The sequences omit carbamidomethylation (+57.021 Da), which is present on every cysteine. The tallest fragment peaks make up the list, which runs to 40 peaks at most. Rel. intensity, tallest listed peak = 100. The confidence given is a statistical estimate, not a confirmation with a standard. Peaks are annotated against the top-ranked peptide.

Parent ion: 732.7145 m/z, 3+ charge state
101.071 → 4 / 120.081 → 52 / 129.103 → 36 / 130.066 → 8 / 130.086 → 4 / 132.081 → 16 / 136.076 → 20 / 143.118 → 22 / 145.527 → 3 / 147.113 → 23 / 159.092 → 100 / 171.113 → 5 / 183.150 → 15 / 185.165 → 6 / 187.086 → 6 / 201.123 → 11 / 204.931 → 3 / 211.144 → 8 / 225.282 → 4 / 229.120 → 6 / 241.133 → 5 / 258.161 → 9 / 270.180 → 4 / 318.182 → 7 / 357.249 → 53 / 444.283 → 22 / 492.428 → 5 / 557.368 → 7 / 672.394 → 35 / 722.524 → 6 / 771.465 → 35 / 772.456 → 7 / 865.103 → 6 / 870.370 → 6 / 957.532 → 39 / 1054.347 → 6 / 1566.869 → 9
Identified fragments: 147.113 y1 +K, 357.249 y3 +PI, 444.283 y4 +S, 557.368 y5 +L, 672.394 y6 +D, 771.465 y7 +V, 957.532 y8 +W, 171.113 b2 +GL, 318.182 b3 +F, 129.103 y1-H2O, 130.086 y1-NH3, 270.180 y5-H2O++, 143.118 a2, 183.150 int. PI-CO, 201.123 int. SI, 211.144 int. PI, 229.120 int. DL, 120.081 immonium F, 136.076 immonium Y, 159.092 immonium W
Suggested sequence: GLFYKEEDGSIWVDLSPIK - high, 99%
Modifications: none
Explained intensity: 82%
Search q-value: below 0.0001
Source protein: Arginine--tRNA ligase (argS, A0AAE6IVN8)
Residues whose order the peaks leave open: G1-L2, Y4-I11, P17-I18

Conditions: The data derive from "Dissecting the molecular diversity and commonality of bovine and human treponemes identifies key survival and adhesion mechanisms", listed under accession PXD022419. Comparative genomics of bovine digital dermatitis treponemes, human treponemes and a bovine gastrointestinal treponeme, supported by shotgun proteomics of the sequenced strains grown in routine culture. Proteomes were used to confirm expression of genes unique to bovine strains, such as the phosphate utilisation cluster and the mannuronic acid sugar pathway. Experimental condition: material: cell pellet. Proteins were cut into peptides with trypsin. Measured on Q Exactive.